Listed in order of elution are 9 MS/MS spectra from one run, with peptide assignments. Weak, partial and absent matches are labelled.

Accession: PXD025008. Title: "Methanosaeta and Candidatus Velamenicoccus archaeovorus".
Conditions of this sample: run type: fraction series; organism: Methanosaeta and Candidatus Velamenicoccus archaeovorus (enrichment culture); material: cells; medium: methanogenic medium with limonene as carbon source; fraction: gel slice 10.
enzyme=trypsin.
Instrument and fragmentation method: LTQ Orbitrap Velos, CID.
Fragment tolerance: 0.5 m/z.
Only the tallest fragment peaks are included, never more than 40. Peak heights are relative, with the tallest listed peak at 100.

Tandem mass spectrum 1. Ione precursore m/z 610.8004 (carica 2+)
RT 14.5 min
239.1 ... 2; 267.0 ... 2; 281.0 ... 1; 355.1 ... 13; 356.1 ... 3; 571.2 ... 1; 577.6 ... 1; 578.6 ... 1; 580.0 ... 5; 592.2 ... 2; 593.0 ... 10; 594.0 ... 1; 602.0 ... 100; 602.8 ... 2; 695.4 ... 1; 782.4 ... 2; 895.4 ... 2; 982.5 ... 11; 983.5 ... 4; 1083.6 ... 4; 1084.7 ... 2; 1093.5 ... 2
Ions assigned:
ion	m/z
y8	782.4
y10 +SL	982.5
y11 +T	1083.6
b2 +HT	239.1
prec-H2O^2	602.0
y10+i	983.5
y11+i	1084.7
Proposed sequence: HTSLSMATTGSK
Reliability: very likely, 90%
Share of listed intensity explained: 73%; Bonds covered: 3 of 11; Observed mass: 1219.586 Da

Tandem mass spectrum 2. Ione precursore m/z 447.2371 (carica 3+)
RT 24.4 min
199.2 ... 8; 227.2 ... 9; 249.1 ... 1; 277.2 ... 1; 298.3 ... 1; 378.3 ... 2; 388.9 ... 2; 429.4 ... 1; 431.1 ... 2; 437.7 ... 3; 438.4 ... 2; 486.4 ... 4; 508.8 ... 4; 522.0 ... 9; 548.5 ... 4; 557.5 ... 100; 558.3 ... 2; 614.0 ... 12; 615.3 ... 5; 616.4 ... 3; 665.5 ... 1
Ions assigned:
ion	m/z
y9^2	486.4
y10^2 +A	522.0
y11^2 +A	557.5
y12^2 +L	614.0
b2 +IL	227.2
b3 +A	298.3
y11-H2O^2	548.5
a2	199.2
Proposed sequence: ILAATDGSEHGLR
Reliability: very likely, 90%
Share of listed intensity explained: 83%; Bonds covered: 4 of 12; Observed mass: 1338.689 Da

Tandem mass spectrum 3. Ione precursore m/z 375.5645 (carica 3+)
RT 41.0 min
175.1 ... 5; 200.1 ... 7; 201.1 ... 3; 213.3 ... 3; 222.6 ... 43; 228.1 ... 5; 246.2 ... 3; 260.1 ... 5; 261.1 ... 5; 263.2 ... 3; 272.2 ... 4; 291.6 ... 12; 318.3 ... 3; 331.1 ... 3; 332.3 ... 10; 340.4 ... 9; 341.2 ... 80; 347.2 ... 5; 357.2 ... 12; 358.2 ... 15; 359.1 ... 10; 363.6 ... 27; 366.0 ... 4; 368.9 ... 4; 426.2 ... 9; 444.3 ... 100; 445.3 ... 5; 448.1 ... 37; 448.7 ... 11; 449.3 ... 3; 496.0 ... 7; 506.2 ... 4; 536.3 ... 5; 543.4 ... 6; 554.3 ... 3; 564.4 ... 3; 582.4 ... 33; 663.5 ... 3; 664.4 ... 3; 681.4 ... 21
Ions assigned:
ion	m/z
y1 +R	175.1
y2 +A	246.2
y3 +T	347.2
y4 +P	444.3
y4^2	222.6
y5 +V	543.4
y5^2	272.2
b5	582.4
b5^2	291.6
b6 +V	681.4
b6^2	341.2
b6-H2O	663.5
b6-H2O^2	332.3
y4+i	445.3
Proposed sequence: QLLVQVPTAR
Reliability: near certain, 99%
Share of listed intensity explained: 62%; Bonds covered: 5 of 9; Observed mass: 1123.672 Da

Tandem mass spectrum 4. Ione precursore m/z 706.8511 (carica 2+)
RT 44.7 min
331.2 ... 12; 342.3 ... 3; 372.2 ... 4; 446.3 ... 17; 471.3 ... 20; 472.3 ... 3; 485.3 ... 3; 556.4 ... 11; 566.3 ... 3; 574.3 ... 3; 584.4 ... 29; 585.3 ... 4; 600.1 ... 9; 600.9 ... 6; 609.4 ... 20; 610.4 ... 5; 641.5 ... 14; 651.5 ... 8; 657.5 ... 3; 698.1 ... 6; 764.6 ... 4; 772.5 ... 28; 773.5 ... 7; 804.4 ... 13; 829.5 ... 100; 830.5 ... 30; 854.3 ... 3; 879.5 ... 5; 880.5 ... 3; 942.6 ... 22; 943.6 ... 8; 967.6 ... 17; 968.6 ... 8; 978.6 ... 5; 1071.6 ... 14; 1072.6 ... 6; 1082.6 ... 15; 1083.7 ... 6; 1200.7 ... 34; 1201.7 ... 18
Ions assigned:
ion	m/z
y3 +PSK	331.2
y4 +D	446.3
y5 +Y	609.4
y6 +Y	772.5
y7 +G	829.5
y8 +I	942.6
y9 +E	1071.6
y10 +E	1200.7
y11^2 +I	657.5
b3 +VIE	342.3
b4 +E	471.3
b5 +I	584.4
b6 +G	641.5
b7 +Y	804.4
b8 +Y	967.6
b9 +D	1082.6
b5-H2O	566.3
a5	556.4
prec-H2O^2	698.1
b4+i	472.3
b5+i	585.3
y5+i	610.4
y6+i	773.5
y7+i	830.5
y8+i	943.6
b8+i	968.6
y9+i	1072.6
b9+i	1083.7
y10+i	1201.7
Proposed sequence: VIEEIGYYDPSK
Reliability: near certain, 99%
Share of listed intensity explained: 90%; Bonds covered: 9 of 11; Observed mass: 1411.688 Da

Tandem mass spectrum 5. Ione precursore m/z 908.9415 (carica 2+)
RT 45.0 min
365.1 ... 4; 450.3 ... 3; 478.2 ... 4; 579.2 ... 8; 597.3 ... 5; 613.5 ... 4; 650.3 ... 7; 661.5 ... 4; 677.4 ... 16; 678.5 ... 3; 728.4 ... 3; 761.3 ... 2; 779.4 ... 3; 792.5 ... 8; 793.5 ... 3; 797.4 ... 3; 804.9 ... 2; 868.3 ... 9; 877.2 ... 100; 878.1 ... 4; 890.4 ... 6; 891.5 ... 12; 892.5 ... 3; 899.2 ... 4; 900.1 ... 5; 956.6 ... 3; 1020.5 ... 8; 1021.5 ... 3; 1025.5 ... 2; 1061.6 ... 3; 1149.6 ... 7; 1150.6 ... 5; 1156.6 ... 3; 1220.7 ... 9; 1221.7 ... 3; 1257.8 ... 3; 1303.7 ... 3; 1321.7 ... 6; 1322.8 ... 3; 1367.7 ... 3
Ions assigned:
ion	m/z
y3 +M(ox)KR	450.3
y5 +NI	677.4
y6 +D	792.5
y7 +V	891.5
y8 +E	1020.5
y9 +E	1149.6
y10 +A	1220.7
y11 +T	1321.7
y11^2	661.5
y14^2 +SSL	804.9
b6	597.3
b8 +AE	797.4
b10 +EV	1025.5
b13 +DNI	1367.7
y11-H2O	1303.7
b5-H2O	478.2
b7-H2O	650.3
b8-H2O	779.4
prec-H2O^2	900.1
y5+i	678.5
y6+i	793.5
y7+i	892.5
y8+i	1021.5
y9+i	1150.6
y10+i	1221.7
y11+i	1322.8
Proposed sequence: (pyro)-QPSSLTAEEVDNIM(ox)KR
Reliability: near certain, 99%
Share of listed intensity explained: 46%; Bonds covered: 9 of 15; Observed mass: 1815.868 Da

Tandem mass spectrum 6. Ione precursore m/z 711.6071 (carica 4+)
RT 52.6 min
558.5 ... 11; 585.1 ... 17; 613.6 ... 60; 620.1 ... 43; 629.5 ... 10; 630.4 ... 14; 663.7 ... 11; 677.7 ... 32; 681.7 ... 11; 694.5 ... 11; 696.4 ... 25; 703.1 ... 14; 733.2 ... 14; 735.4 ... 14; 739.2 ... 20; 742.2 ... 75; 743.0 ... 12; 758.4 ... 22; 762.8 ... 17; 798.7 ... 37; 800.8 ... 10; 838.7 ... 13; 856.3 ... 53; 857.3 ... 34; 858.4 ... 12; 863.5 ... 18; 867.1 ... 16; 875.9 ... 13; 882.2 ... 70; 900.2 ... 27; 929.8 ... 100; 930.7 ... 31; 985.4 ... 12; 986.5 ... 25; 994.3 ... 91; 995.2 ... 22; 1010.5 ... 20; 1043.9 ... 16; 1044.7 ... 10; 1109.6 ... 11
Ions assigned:
ion	m/z
y5	558.5
y6 +A	629.5
y11^2	585.1
y12^2 +G	613.6
y13^2 +Q	677.7
y14^2 +E	742.2
y15^2 +I	798.7
y16^2 +D	856.3
y17^2 +F	929.8
y17^3	620.1
y18^2 +E	994.3
y24^3	882.2
b6	630.4
b7 +Q	758.4
b9 +VE	986.5
b15^2	838.7
y22^3 or b14-H2O^2	800.8
y19^2 or b19^2	1043.9
Proposed sequence: SLDEGQQVEFDIEQGPKGEQAVNVVK
Reliability: near certain, 99%
Share of listed intensity explained: 65%; Bonds covered: 13 of 25; Observed mass: 2842.399 Da

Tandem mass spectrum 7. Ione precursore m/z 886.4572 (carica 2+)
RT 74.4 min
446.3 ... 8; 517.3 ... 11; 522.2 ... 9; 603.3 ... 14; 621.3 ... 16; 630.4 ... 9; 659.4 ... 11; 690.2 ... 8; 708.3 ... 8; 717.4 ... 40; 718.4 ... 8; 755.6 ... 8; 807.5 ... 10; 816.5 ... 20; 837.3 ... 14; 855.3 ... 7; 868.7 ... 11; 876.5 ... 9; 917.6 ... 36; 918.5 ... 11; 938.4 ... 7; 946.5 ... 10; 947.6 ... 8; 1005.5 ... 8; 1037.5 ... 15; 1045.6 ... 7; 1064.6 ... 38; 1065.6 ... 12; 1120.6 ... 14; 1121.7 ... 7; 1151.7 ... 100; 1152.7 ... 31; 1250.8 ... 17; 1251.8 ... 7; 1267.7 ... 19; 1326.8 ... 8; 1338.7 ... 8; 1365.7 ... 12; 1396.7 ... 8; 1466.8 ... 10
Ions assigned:
ion	m/z
y4	446.3
y5 +A	517.3
y6 +L	630.4
y7 +S	717.4
y8 +V	816.5
y9 +T	917.6
y10 +F	1064.6
y11 +S	1151.7
y12 +V	1250.8
y13 +D	1365.7
y14 +T	1466.8
y15^2 +F	807.5
b5	522.2
b6 +V	621.3
b7 +S	708.3
b8 +F	855.3
b13	1326.8
b6-H2O	603.3
b7-H2O	690.2
b8-H2O	837.3
b9-H2O	938.4
b10-H2O	1037.5
y7+i	718.4
y9+i	918.5
y10+i	1065.6
y11+i	1152.7
y12+i	1251.8
Proposed sequence: TGFTDVSFTVSLADLAK
Reliability: near certain, 99%
Share of listed intensity explained: 79%; Bonds covered: 12 of 16; Observed mass: 1770.900 Da

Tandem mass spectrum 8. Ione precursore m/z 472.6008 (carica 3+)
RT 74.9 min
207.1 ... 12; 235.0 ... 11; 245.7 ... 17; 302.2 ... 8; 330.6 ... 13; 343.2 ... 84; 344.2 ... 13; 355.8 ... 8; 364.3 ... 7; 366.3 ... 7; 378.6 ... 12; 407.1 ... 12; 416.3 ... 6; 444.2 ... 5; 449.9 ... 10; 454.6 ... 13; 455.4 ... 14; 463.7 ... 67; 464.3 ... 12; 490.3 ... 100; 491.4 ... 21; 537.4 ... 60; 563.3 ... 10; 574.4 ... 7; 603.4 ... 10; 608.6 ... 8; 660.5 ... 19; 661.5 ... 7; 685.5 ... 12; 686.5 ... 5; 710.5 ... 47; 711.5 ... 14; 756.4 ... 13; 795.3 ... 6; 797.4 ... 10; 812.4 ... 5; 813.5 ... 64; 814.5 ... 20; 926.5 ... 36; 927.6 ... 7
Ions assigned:
ion	m/z
y3 +PAR	343.2
y4 +F	490.3
y4^2	245.7
y5 +L	603.4
y5^2	302.2
y6 +G	660.5
y6^2	330.6
y7^2 +A	366.3
y11^2	608.6
b6	685.5
b7 +A	756.4
b7^2	378.6
b8 +G	813.5
b8^2	407.1
b9 +L	926.5
b9^2	463.7
b10^2 +F	537.4
y4+i	491.4
y6+i	661.5
b6+i	686.5
b8+i	814.5
b9+i	927.6
Proposed sequence: LSIEELAGLFPAR
Reliability: near certain, 99%
Share of listed intensity explained: 74%; Bonds covered: 6 of 12; Observed mass: 1414.781 Da

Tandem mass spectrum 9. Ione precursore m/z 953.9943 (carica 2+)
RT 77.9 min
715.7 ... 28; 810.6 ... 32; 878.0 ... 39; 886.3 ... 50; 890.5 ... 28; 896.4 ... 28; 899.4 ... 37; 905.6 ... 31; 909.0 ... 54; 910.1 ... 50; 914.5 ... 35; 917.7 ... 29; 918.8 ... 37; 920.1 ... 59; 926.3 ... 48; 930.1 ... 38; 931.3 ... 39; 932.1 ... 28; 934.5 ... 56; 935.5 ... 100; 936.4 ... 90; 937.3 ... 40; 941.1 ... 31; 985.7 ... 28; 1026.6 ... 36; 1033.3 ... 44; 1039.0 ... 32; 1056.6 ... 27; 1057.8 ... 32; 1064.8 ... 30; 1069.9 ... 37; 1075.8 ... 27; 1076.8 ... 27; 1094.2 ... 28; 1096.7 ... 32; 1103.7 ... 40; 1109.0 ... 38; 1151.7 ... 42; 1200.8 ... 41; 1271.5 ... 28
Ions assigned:
ion	m/z
y6	810.6
y9 +DIL	1151.7
y15^2	896.4
Proposed sequence: DIIDEAVDILMQLQYK
Reliability: toss-up, 60%
Observed mass: 1905.974 Da